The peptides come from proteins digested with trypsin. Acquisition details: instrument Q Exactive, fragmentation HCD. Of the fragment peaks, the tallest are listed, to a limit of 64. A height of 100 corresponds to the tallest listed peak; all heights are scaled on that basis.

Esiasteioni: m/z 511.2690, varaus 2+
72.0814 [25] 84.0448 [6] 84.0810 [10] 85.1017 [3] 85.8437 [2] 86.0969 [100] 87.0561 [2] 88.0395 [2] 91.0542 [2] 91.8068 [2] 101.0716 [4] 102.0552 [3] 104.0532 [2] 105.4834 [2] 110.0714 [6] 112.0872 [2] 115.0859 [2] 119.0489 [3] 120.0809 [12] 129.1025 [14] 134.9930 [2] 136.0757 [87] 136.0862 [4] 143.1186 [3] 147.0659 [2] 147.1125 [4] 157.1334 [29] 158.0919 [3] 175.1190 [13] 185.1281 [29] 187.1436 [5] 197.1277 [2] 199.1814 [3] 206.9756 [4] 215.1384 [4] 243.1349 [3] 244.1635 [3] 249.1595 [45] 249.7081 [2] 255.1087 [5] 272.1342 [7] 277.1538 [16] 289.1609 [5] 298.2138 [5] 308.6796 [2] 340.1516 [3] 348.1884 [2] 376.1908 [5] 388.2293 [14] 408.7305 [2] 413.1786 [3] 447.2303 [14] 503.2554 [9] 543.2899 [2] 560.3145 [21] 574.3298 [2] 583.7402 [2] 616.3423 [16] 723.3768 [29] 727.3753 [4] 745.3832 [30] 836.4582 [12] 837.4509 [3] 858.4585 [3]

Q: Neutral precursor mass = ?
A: The calculation (m/z − 1.00728) × 2 returns 1020.523 Da.

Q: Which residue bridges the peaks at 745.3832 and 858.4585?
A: gap=113.0753; residue=leucine or isoleucine (L/I); residue mass=113.0841

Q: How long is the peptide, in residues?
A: Length: 8 residues.

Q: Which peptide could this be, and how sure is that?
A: YLELDVNR (0.99)

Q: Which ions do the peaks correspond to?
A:
72.0814: immonium V
84.0448: immonium E-H2O
86.0969: immonium L/I
87.0561: immonium N
88.0395: immonium D
102.0552: immonium E
112.0872: immonium R-NH3
136.0757: immonium Y
158.0919: y1-NH3
175.1190: y1
215.1384: internal LE-CO
243.1349: internal LE
249.1595: a2
272.1342: y2-NH3
277.1538: b2
289.1609: y2
388.2293: y3
503.2554: y4
616.3423: y5
727.3753: y6-H2O
745.3832: y6
858.4585: y7

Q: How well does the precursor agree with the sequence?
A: The computed m/z is 511.2693; the error is therefore -0.6 ppm.